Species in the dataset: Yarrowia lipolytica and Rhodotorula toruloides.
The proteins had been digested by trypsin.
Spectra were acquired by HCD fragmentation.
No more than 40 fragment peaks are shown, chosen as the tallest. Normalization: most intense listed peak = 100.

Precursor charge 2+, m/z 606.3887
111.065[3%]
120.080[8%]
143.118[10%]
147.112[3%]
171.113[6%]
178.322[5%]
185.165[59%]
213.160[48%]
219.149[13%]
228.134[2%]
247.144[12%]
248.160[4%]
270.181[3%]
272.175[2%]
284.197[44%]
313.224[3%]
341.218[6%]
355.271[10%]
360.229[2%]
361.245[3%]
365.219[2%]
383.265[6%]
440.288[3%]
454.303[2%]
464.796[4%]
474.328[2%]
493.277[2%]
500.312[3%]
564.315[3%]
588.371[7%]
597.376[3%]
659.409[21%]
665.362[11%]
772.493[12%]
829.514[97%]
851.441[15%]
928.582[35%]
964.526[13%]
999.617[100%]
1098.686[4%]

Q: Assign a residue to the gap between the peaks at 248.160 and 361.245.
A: The gap amounts to 113.085; the matching residue is leucine or isoleucine (L/I) at residue mass 113.084.

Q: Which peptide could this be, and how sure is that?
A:
- LVAVGLANLLTK - 99%

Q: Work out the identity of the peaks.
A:
- 143.118: VA-28 internal
- 147.112: y1
- 171.113: VA internal
- 185.165: a2
- 213.160: b2
- 228.134: NL internal
- 248.160: y2
- 270.181: VAV internal
- 284.197: b3
- 341.218: NLL internal
- 355.271: a4
- 361.245: y3
- 383.265: b4
- 440.288: b5
- 464.796: y9^2
- 474.328: y4
- 500.312: y10^2
- 588.371: y5
- 659.409: y6
- 772.493: y7
- 829.514: y8
- 928.582: y9
- 999.617: y10
- 1098.686: y11
Probable co-eluting peptide: FVIWTAGAFAK/2 at m/z 605.83, with b2 247.144, b3 360.229, y3 365.219, y5 493.277, y6 564.315, y7 665.362, y8 851.441, y9 964.526